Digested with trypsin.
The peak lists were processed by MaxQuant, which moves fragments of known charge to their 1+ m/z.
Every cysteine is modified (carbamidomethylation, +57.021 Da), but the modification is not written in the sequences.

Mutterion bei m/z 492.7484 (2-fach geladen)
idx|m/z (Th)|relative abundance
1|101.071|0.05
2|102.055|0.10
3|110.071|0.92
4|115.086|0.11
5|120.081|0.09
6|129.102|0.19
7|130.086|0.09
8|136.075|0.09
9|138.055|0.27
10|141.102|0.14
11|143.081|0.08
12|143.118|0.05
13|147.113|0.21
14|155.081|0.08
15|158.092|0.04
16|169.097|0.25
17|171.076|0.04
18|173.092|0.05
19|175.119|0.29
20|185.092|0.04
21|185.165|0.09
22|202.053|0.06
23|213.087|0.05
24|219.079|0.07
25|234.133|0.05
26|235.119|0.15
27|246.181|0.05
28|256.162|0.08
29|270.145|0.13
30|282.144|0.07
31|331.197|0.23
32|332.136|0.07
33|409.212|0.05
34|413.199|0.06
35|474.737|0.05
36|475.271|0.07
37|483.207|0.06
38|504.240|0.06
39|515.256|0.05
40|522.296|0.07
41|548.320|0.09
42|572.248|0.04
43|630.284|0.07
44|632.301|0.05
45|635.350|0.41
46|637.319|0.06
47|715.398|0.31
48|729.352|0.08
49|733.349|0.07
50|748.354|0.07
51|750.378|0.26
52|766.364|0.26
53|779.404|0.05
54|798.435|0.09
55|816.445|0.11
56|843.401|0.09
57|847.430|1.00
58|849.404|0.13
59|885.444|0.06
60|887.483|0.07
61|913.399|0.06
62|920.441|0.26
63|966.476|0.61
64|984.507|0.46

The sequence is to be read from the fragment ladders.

Precursor at m/z 492.7484 and 2+, hence neutral mass 983.482 Da.

The y series is read from the C-terminus and starts from water plus a proton (19.018):
y1 175.119: +156.101 = R
y 548.320: +373.201 = a gap, left open
y 635.350: +87.030 = S
y 750.378: +115.028 = D
y 847.430: +97.052 = P
Step from the last y ion to MH+: 137.06 = H

Partial sequence: HPDS[373.201 Da]R.

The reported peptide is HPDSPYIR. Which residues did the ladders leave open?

373.201 = PYI (calculated 373.200)
The peptide's calculated mass is 983.482 Da.

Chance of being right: 99%
What each peak is: 110.07 [immonium H]; 136.08 [immonium Y]; 158.09 [y1-NH3]; 175.12 [y1]; 235.12 [b2]; 332.14 [b3-H2O]; 548.32 [y4]; 635.35 [y5]; 733.35 [y6-NH3]; 750.38 [y6]; 847.43 [y7]